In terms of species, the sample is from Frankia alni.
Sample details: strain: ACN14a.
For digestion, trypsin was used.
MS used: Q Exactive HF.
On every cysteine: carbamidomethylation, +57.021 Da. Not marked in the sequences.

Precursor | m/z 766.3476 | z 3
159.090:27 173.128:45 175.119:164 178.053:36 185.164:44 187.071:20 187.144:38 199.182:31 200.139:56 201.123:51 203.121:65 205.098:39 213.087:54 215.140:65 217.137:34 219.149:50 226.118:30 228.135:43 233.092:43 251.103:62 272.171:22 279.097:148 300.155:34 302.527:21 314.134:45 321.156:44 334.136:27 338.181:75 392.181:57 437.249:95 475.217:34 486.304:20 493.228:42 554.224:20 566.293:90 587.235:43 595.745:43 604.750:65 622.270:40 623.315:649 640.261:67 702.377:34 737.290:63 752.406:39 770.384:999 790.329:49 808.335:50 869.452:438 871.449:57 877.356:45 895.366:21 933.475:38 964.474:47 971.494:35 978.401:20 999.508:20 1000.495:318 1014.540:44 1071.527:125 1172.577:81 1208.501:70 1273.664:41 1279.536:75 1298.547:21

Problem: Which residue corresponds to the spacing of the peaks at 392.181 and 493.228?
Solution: With a residue mass of 101.048, threonine (T) matches the gap of 101.047.

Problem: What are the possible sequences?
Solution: YDLTEDASTETAMVFGEVYR
Assignment confidence: 0.99

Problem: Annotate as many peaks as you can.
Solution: y1 at 175.119; int DA at 187.071; int LT-CO at 187.144; int FG at 205.098; int LT at 215.140; a2 at 251.103; b2 at 279.097; y2-NH3 at 321.156; y2 at 338.181; b3 at 392.181; y3 at 437.249; b4-H2O at 475.217; b4 at 493.228; y4 at 566.293; b5 at 622.270; y5 at 623.315; b6 at 737.290; y6 at 770.384; b7-H2O at 790.329; b7 at 808.335; y7 at 869.452; b8-H2O at 877.356; b8 at 895.366; b9-H2O at 978.401; y8 at 1000.495; y9 at 1071.527; y10 at 1172.577; b11-H2O at 1208.501; b12-H2O at 1279.536